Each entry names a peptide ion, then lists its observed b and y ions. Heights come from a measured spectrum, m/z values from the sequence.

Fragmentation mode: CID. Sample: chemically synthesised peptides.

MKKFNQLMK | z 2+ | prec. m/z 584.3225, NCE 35
mz=908.502; i=100; annotation=y7,
mz=780.407; i=59; annotation=y6,
mz=1021.532; i=21; annotation=b8,
mz=454.755; i=20; annotation=y7^2,
mz=518.802; i=19; annotation=y8^2,
mz=260.143; i=18; annotation=b2,
mz=260.152; i=18; annotation=y4^2,
mz=890.492; i=18; annotation=b7,
mz=633.339; i=17; annotation=y5,
mz=519.296; i=12; annotation=y4,
mz=535.306; i=11; annotation=b4,
mz=511.270; i=7; annotation=b8^2,
mz=278.153; i=6; annotation=y2,
mz=1036.597; i=5; annotation=y8,
mz=388.238; i=5; annotation=b3,
mz=777.408; i=4; annotation=b6,
mz=391.237; i=4; annotation=y3,
mz=649.349; i=2; annotation=b5,
mz=325.178; i=1; annotation=b5^2,
mz=389.207; i=1; annotation=b6^2,
mz=317.173; i=1; annotation=y5^2,
mz=268.157; i=1; annotation=b4^2

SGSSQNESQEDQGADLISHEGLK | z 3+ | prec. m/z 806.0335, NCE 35
mz=863.916; i=100; annotation=y16^2,
mz=985.920; i=94; annotation=b19^2,
mz=670.352; i=18; annotation=y6,
mz=756.370; i=17; annotation=y14^2,
mz=570.306; i=15; annotation=y11^2,
mz=783.436; i=13; annotation=y7,
mz=820.400; i=10; annotation=y15^2,
mz=691.849; i=9; annotation=y13^2,
mz=1050.441; i=9; annotation=b20^2,
mz=634.336; i=9; annotation=y12^2,
mz=690.269; i=8; annotation=b7,
mz=777.301; i=6; annotation=b8,
mz=1011.547; i=5; annotation=y9,
mz=896.520; i=5; annotation=y8,
mz=1139.605; i=5; annotation=y11,
mz=448.764; i=4; annotation=y8^2,
mz=1149.429; i=3; annotation=b11,
mz=447.183; i=3; annotation=b5,
mz=583.320; i=3; annotation=y5,
mz=446.261; i=3; annotation=y4,
mz=561.226; i=3; annotation=b6,
mz=317.218; i=2; annotation=y3,
mz=1520.573; i=1; annotation=b15,
mz=905.360; i=1; annotation=b9,
mz=392.222; i=1; annotation=y7^2,
mz=541.796; i=1; annotation=y10^2,
mz=1034.402; i=1; annotation=b10,
mz=506.277; i=1; annotation=y9^2,
mz=1267.664; i=1; annotation=y12,
mz=319.125; i=1; annotation=b4,
mz=335.680; i=1; annotation=y6^2,
mz=1082.584; i=1; annotation=y10,
mz=232.093; i=1; annotation=b3,
mz=1382.691; i=1; annotation=y13,
mz=1277.488; i=1; annotation=b12,
mz=1165.031; i=1; annotation=y22^2,
mz=1405.546; i=1; annotation=b14,
mz=1511.734; i=1; annotation=y14,
mz=1633.657; i=1; annotation=b16

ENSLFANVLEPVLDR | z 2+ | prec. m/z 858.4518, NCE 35
mz=599.351; i=100; annotation=y5,
mz=841.478; i=89; annotation=y7,
mz=1054.589; i=61; annotation=y9,
mz=728.394; i=59; annotation=y6,
mz=1125.626; i=35; annotation=y10,
mz=1272.695; i=24; annotation=y11,
mz=1117.552; i=23; annotation=b10,
mz=940.546; i=18; annotation=y8,
mz=736.909; i=13; annotation=y13^2,
mz=693.393; i=10; annotation=y12^2,
mz=988.510; i=9; annotation=b9,
mz=875.426; i=7; annotation=b8,
mz=662.314; i=7; annotation=b6,
mz=563.317; i=6; annotation=y10^2,
mz=776.357; i=5; annotation=b7,
mz=591.277; i=5; annotation=b5,
mz=1426.758; i=5; annotation=b13,
mz=1385.779; i=4; annotation=y12,
mz=502.298; i=4; annotation=y4,
mz=1313.674; i=3; annotation=b12,
mz=403.230; i=3; annotation=y3,
mz=1541.785; i=3; annotation=b14,
mz=636.851; i=3; annotation=y11^2,
mz=290.146; i=2; annotation=y2,
mz=444.209; i=2; annotation=b4,
mz=1472.811; i=2; annotation=y13,
mz=1214.605; i=2; annotation=b11,
mz=331.125; i=2; annotation=b3,
mz=527.798; i=1; annotation=y9^2,
mz=1586.854; i=1; annotation=y14,
mz=421.243; i=1; annotation=y7^2,
mz=244.093; i=1; annotation=b2

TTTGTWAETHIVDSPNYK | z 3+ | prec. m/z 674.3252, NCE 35
mz=909.936; i=100; annotation=y16^2,
mz=859.413; i=23; annotation=y15^2,
mz=608.304; i=12; annotation=y5,
mz=780.378; i=11; annotation=y13^2,
mz=723.331; i=9; annotation=y6,
mz=648.299; i=7; annotation=b6,
mz=822.399; i=6; annotation=y7,
mz=587.299; i=6; annotation=y10^2,
mz=687.338; i=5; annotation=y12^2,
mz=830.902; i=4; annotation=y14^2,
mz=651.820; i=4; annotation=y11^2,
mz=649.822; i=4; annotation=b12^2,
mz=543.746; i=3; annotation=b10^2,
mz=203.103; i=2; annotation=b2,
mz=536.775; i=2; annotation=y9^2,
mz=600.288; i=2; annotation=b11^2,
mz=935.483; i=2; annotation=y8,
mz=707.336; i=2; annotation=b13^2,
mz=462.219; i=2; annotation=b5,
mz=521.272; i=2; annotation=y4,
mz=1086.485; i=1; annotation=b10,
mz=750.852; i=1; annotation=b14^2,
mz=468.245; i=1; annotation=y8^2,
mz=848.378; i=1; annotation=b8,
mz=1072.542; i=1; annotation=y9,
mz=719.336; i=1; annotation=b7,
mz=310.176; i=1; annotation=y2,
mz=960.460; i=1; annotation=y17^2,
mz=361.172; i=1; annotation=b4,
mz=261.140; i=1; annotation=y4^2,
mz=304.150; i=1; annotation=b3,
mz=856.400; i=1; annotation=b16^2,
mz=424.219; i=1; annotation=y3,
mz=1199.569; i=1; annotation=b11,
mz=1173.590; i=1; annotation=y10,
mz=949.426; i=1; annotation=b9,
mz=799.378; i=1; annotation=b15^2,
mz=1302.632; i=1; annotation=y11,
mz=1373.670; i=1; annotation=y12,
mz=362.169; i=1; annotation=y6^2,
mz=1413.664; i=1; annotation=b13,
mz=1298.638; i=1; annotation=b12,
mz=212.613; i=1; annotation=y3^2

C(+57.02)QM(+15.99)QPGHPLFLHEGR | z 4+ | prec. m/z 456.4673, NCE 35
mz=484.769; i=100; annotation=y8^2,
mz=420.560; i=80; annotation=y11^3,
mz=436.132; i=75; annotation=b3,
mz=436.243; i=75; annotation=y7^2,
mz=428.165; i=37; annotation=b7^2,
mz=630.336; i=31; annotation=y11^2,
mz=361.183; i=24; annotation=y3,
mz=369.202; i=17; annotation=y9^3,
mz=553.299; i=15; annotation=y9^2,
mz=498.242; i=15; annotation=y4,
mz=663.310; i=14; annotation=b11^2,
mz=611.326; i=13; annotation=y5,
mz=550.250; i=13; annotation=b14^3,
mz=606.768; i=12; annotation=b10^2,
mz=564.190; i=12; annotation=b4,
mz=379.701; i=12; annotation=y6^2,
mz=232.140; i=9; annotation=y2,
mz=289.096; i=9; annotation=b2,
mz=554.944; i=9; annotation=y14^3,
mz=249.625; i=8; annotation=y4^2,
mz=388.209; i=8; annotation=y10^3,
mz=323.515; i=7; annotation=y8^3,
mz=531.243; i=7; annotation=b13^3,
mz=758.394; i=7; annotation=y6,
mz=488.229; i=7; annotation=b12^3,
mz=175.119; i=7; annotation=y1,
mz=533.234; i=5; annotation=b9^2,
mz=463.246; i=4; annotation=y12^3,
mz=718.265; i=4; annotation=b6,
mz=181.095; i=4; annotation=y3^2,
mz=476.692; i=3; annotation=b8^2,
mz=581.809; i=3; annotation=y10^2,
mz=306.167; i=2; annotation=y5^2,
mz=968.531; i=2; annotation=y8,
mz=253.470; i=2; annotation=y6^3,
mz=694.365; i=2; annotation=y12^2,
mz=291.164; i=2; annotation=y7^3,
mz=661.243; i=1; annotation=b5,
mz=731.840; i=1; annotation=b12^2,
mz=871.478; i=1; annotation=y7,
mz=855.324; i=1; annotation=b7,
mz=796.361; i=1; annotation=b13^2,
mz=824.872; i=1; annotation=b14^2

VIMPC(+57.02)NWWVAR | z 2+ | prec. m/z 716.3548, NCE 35
mz=544.758; i=100; annotation=y8^2,
mz=610.279; i=79; annotation=y9^2,
mz=1088.509; i=58; annotation=y8,
mz=1219.550; i=7; annotation=y9,
mz=344.200; i=7; annotation=b3,
mz=213.160; i=5; annotation=b2,
mz=531.304; i=4; annotation=y4,
mz=345.224; i=3; annotation=y3,
mz=601.284; i=2; annotation=b5,
mz=831.426; i=2; annotation=y6,
mz=1186.554; i=2; annotation=b9,
mz=901.406; i=2; annotation=b7,
mz=1087.485; i=1; annotation=b8,
mz=991.457; i=1; annotation=y7,
mz=246.156; i=1; annotation=y2,
mz=1257.591; i=1; annotation=b10,
mz=496.232; i=1; annotation=y7^2,
mz=666.821; i=1; annotation=y10^2,
mz=359.195; i=1; annotation=y5^2,
mz=441.253; i=1; annotation=b4,
mz=416.217; i=1; annotation=y6^2,
mz=717.383; i=1; annotation=y5

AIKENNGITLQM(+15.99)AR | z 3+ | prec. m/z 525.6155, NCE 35
mz=735.382; i=100; annotation=y6,
mz=368.195; i=60; annotation=y6^2,
mz=420.732; i=51; annotation=b8^2,
mz=840.457; i=28; annotation=b8,
mz=727.373; i=26; annotation=b7,
mz=634.334; i=22; annotation=y5,
mz=471.256; i=20; annotation=b9^2,
mz=393.191; i=16; annotation=y3,
mz=665.345; i=14; annotation=b12^2,
mz=510.269; i=12; annotation=y9^2,
mz=521.250; i=10; annotation=y4,
mz=364.190; i=10; annotation=b7^2,
mz=317.671; i=10; annotation=y5^2,
mz=695.859; i=10; annotation=y12^2,
mz=246.156; i=9; annotation=y2,
mz=591.828; i=6; annotation=b11^2,
mz=941.505; i=6; annotation=b9,
mz=453.247; i=4; annotation=y8^2,
mz=700.864; i=3; annotation=b13^2,
mz=670.352; i=3; annotation=b6,
mz=175.119; i=3; annotation=y1,
mz=424.737; i=3; annotation=y7^2,
mz=185.128; i=3; annotation=b2,
mz=631.812; i=2; annotation=y11^2,
mz=848.466; i=2; annotation=y7,
mz=313.223; i=2; annotation=b3,
mz=261.129; i=2; annotation=y4^2,
mz=157.115; i=2; annotation=b3^2,
mz=556.309; i=2; annotation=b5,
mz=442.266; i=1; annotation=b4,
mz=567.290; i=1; annotation=y10^2,
mz=335.680; i=1; annotation=b6^2,
mz=905.487; i=1; annotation=y8,
mz=1054.589; i=1; annotation=b10,
mz=752.401; i=1; annotation=y13^2,
mz=197.099; i=1; annotation=y3^2,
mz=527.798; i=1; annotation=b10^2,
mz=278.658; i=1; annotation=b5^2,
mz=1019.530; i=1; annotation=y9

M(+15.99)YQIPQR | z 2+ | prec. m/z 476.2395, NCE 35
mz=400.230; i=100; annotation=y3,
mz=552.249; i=58; annotation=b4,
mz=641.373; i=31; annotation=y5,
mz=439.165; i=26; annotation=b3,
mz=513.314; i=25; annotation=y4,
mz=311.106; i=13; annotation=b2,
mz=804.436; i=4; annotation=y6,
mz=777.360; i=3; annotation=b6,
mz=175.119; i=3; annotation=y1,
mz=303.178; i=2; annotation=y2,
mz=649.301; i=1; annotation=b5,
mz=402.722; i=1; annotation=y6^2,
mz=321.190; i=1; annotation=y5^2,
mz=257.161; i=1; annotation=y4^2

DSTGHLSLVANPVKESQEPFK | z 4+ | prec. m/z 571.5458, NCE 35
mz=594.817; i=100; annotation=y10^2,
mz=687.357; i=81; annotation=y12^2,
mz=558.302; i=74; annotation=y15^3,
mz=651.838; i=73; annotation=y11^2,
mz=660.690; i=50; annotation=y18^3,
mz=736.891; i=49; annotation=y13^2,
mz=491.254; i=40; annotation=b10^2,
mz=491.596; i=40; annotation=y13^3,
mz=793.433; i=25; annotation=y14^2,
mz=516.939; i=23; annotation=b15^3,
mz=458.574; i=21; annotation=y12^3,
mz=455.735; i=21; annotation=b9^2,
mz=548.275; i=20; annotation=b11^2,
mz=595.996; i=18; annotation=y16^3,
mz=811.394; i=13; annotation=b8,
mz=698.310; i=12; annotation=b7,
mz=434.894; i=11; annotation=y11^3,
mz=910.463; i=11; annotation=b9,
mz=529.291; i=9; annotation=y14^3,
mz=648.335; i=8; annotation=y5,
mz=546.290; i=8; annotation=y9^2,
mz=520.277; i=8; annotation=y4,
mz=203.066; i=8; annotation=b2,
mz=723.383; i=8; annotation=y20^3,
mz=406.201; i=7; annotation=b8^2,
mz=432.709; i=7; annotation=y7^2,
mz=391.234; i=6; annotation=y3,
mz=735.367; i=5; annotation=y6,
mz=864.410; i=5; annotation=y7,
mz=713.023; i=5; annotation=b20^3,
mz=331.506; i=4; annotation=y8^3,
mz=893.491; i=4; annotation=y16^2,
mz=836.949; i=3; annotation=y15^2,
mz=818.420; i=3; annotation=b16^2,
mz=981.500; i=3; annotation=b10,
mz=646.336; i=3; annotation=b13^2,
mz=596.801; i=3; annotation=b12^2,
mz=882.450; i=3; annotation=b17^2,
mz=498.194; i=2; annotation=b5,
mz=611.278; i=2; annotation=b6,
mz=361.135; i=1; annotation=b4,
mz=1095.543; i=1; annotation=b11,
mz=631.650; i=1; annotation=b18^3,
mz=349.659; i=1; annotation=b7^2,
mz=992.505; i=1; annotation=y8,
mz=368.187; i=1; annotation=y6^2,
mz=260.642; i=1; annotation=y4^2,
mz=294.181; i=1; annotation=y2,
mz=304.114; i=1; annotation=b3,
mz=995.497; i=1; annotation=b19^2,
mz=990.531; i=1; annotation=y18^2,
mz=306.143; i=1; annotation=b6^2,
mz=1091.573; i=1; annotation=y9

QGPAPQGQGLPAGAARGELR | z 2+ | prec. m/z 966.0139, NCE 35
mz=934.474; i=100; annotation=b10,
mz=873.474; i=41; annotation=y18^2,
mz=901.985; i=16; annotation=y19^2,
mz=789.429; i=15; annotation=y16^2,
mz=1643.825; i=11; annotation=b18,
mz=288.203; i=11; annotation=y2,
mz=474.267; i=8; annotation=y4,
mz=997.554; i=8; annotation=y10,
mz=676.873; i=6; annotation=y14^2,
mz=451.230; i=5; annotation=b5,
mz=772.442; i=5; annotation=y7,
mz=1167.659; i=4; annotation=y12,
mz=1756.909; i=4; annotation=b19,
mz=900.501; i=4; annotation=y9,
mz=829.464; i=3; annotation=y8,
mz=822.416; i=2; annotation=b18^2,
mz=1457.761; i=2; annotation=b16,
mz=1577.851; i=2; annotation=y16,
mz=764.369; i=2; annotation=b8,
mz=636.310; i=2; annotation=b7,
mz=630.368; i=2; annotation=y5,
mz=1110.638; i=2; annotation=y11,
mz=701.405; i=2; annotation=y6,
mz=648.363; i=2; annotation=y13^2,
mz=499.281; i=2; annotation=y10^2,
mz=584.333; i=1; annotation=y12^2,
mz=579.289; i=1; annotation=b6,
mz=1352.739; i=1; annotation=y14,
mz=354.177; i=1; annotation=b4,
mz=821.390; i=1; annotation=b9,
mz=1230.623; i=1; annotation=b14,
mz=1102.564; i=1; annotation=b12,
mz=1514.782; i=1; annotation=b17,
mz=740.903; i=1; annotation=y15^2,
mz=1159.585; i=1; annotation=b13,
mz=1301.660; i=1; annotation=b15,
mz=417.246; i=1; annotation=y3,
mz=283.140; i=1; annotation=b3,
mz=729.384; i=1; annotation=b16^2,
mz=1031.527; i=1; annotation=b11,
mz=1295.718; i=1; annotation=y13,
mz=1648.888; i=1; annotation=y17,
mz=1802.962; i=1; annotation=y19,
mz=1745.941; i=1; annotation=y18

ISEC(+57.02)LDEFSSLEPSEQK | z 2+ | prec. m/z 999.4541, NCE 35
mz=588.299; i=100; annotation=y5,
mz=1410.609; i=56; annotation=b12,
mz=717.341; i=35; annotation=y6,
mz=917.457; i=24; annotation=y8,
mz=1151.558; i=24; annotation=y10,
mz=1395.627; i=16; annotation=y12,
mz=1281.567; i=15; annotation=b11,
mz=1280.600; i=14; annotation=y11,
mz=830.425; i=13; annotation=y7,
mz=718.308; i=7; annotation=b6,
mz=847.350; i=7; annotation=b7,
mz=1081.451; i=6; annotation=b9,
mz=1168.483; i=6; annotation=b10,
mz=899.396; i=5; annotation=y15^2,
mz=1508.712; i=4; annotation=y13,
mz=1723.737; i=4; annotation=b15,
mz=942.912; i=3; annotation=y16^2,
mz=1851.795; i=3; annotation=b16,
mz=834.875; i=3; annotation=y14^2,
mz=491.246; i=3; annotation=y4,
mz=1668.742; i=2; annotation=y14,
mz=603.281; i=2; annotation=b5,
mz=1004.490; i=2; annotation=y9,
mz=490.197; i=2; annotation=b4,
mz=1594.694; i=1; annotation=b14,
mz=404.214; i=1; annotation=y3,
mz=1507.662; i=1; annotation=b13,
mz=698.317; i=1; annotation=y12^2,
mz=459.232; i=1; annotation=y8^2,
mz=330.166; i=1; annotation=b3,
mz=1797.785; i=1; annotation=y15,
mz=576.283; i=1; annotation=y10^2,
mz=994.419; i=1; annotation=b8

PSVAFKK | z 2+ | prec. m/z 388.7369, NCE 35
mz=422.276; i=100; annotation=y3,
mz=355.198; i=56; annotation=b4,
mz=630.361; i=29; annotation=b6,
mz=147.113; i=24; annotation=y1,
mz=502.266; i=13; annotation=b5,
mz=275.208; i=11; annotation=y2,
mz=315.684; i=3; annotation=b6^2,
mz=185.092; i=1; annotation=b2,
mz=284.160; i=1; annotation=b3,
mz=679.414; i=1; annotation=y6

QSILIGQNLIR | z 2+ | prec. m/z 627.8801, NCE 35
mz=700.410; i=100; annotation=y6,
mz=813.494; i=33; annotation=y7,
mz=926.578; i=20; annotation=y8,
mz=555.350; i=8; annotation=b5,
mz=329.182; i=8; annotation=b3,
mz=442.266; i=7; annotation=b4,
mz=515.330; i=7; annotation=y4,
mz=643.389; i=7; annotation=y5,
mz=1039.662; i=6; annotation=y9,
mz=463.793; i=5; annotation=y8^2,
mz=288.203; i=5; annotation=y2,
mz=1080.641; i=3; annotation=b10,
mz=401.287; i=3; annotation=y3,
mz=520.335; i=3; annotation=y9^2,
mz=967.557; i=2; annotation=b9,
mz=216.098; i=2; annotation=b2,
mz=612.372; i=2; annotation=b6,
mz=740.430; i=2; annotation=b7,
mz=407.251; i=2; annotation=y7^2,
mz=322.198; i=2; annotation=y5^2,
mz=1126.694; i=1; annotation=y10,
mz=854.473; i=1; annotation=b8,
mz=175.119; i=1; annotation=y1,
mz=350.709; i=1; annotation=y6^2

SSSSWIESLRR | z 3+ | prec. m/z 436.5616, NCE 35
mz=567.283; i=100; annotation=b10^2,
mz=567.307; i=100; annotation=y9^2,
mz=523.791; i=14; annotation=y8^2,
mz=175.071; i=9; annotation=b2,
mz=175.119; i=9; annotation=y1,
mz=610.823; i=9; annotation=y10^2,
mz=480.275; i=8; annotation=y7^2,
mz=387.235; i=5; annotation=y6^2,
mz=330.693; i=2; annotation=y5^2,
mz=331.220; i=2; annotation=y2,
mz=266.172; i=1; annotation=y4^2,
mz=349.135; i=1; annotation=b4,
mz=531.336; i=1; annotation=y4,
mz=660.379; i=1; annotation=y5,
mz=535.215; i=1; annotation=b5,
mz=262.103; i=1; annotation=b3,
mz=648.299; i=1; annotation=b6,
mz=773.463; i=1; annotation=y6,
mz=166.114; i=1; annotation=y2^2,
mz=777.341; i=1; annotation=b7,
mz=959.542; i=1; annotation=y7,
mz=1046.574; i=1; annotation=y8